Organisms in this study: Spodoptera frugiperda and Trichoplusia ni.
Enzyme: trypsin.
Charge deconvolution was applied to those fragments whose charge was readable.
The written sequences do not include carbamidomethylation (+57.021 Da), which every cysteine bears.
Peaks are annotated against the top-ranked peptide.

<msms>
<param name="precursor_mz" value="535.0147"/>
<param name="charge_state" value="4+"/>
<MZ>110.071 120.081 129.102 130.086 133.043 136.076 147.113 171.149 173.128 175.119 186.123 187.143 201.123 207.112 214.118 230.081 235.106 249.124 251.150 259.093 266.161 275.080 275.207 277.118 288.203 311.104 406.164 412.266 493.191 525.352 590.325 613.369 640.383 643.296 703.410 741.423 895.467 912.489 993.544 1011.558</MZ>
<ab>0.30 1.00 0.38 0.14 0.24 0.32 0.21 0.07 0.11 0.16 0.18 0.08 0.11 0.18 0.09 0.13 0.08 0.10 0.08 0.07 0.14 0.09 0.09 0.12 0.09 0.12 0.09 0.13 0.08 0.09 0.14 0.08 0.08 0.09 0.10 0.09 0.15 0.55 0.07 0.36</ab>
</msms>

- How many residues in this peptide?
  Residue count: 18.

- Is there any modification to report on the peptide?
  No, there is none to report.

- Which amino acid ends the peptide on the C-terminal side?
  K, lysine.

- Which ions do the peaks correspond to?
  147.113 -> y1, 275.207 -> y2, 412.266 -> y3, 525.352 -> y4, 640.383 -> y5, 741.423 -> y6, 912.489 -> y8, 1011.558 -> y9, 201.123 -> b2, 129.102 -> y1-H2O, 130.086 -> y1-NH3, 895.467 -> y8-NH3, 993.544 -> y9-H2O, 173.128 -> a2, 186.123 -> NV-CO internal, 207.112 -> SF-CO internal, 214.118 -> NV internal, 235.106 -> SF internal, 249.124 -> FE-CO internal, 251.150 -> IH internal, 259.093 -> EE internal, 266.161 -> HK internal, 275.080 -> CN internal, 277.118 -> FE internal, 406.164 -> FEE internal, 493.191 -> SFEE internal, 110.071 -> immonium H, 120.081 -> immonium F, 133.043 -> immonium C(cam)

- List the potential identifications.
  ISFEEFCNVVGNTDIHKK
Probability correct: 0.99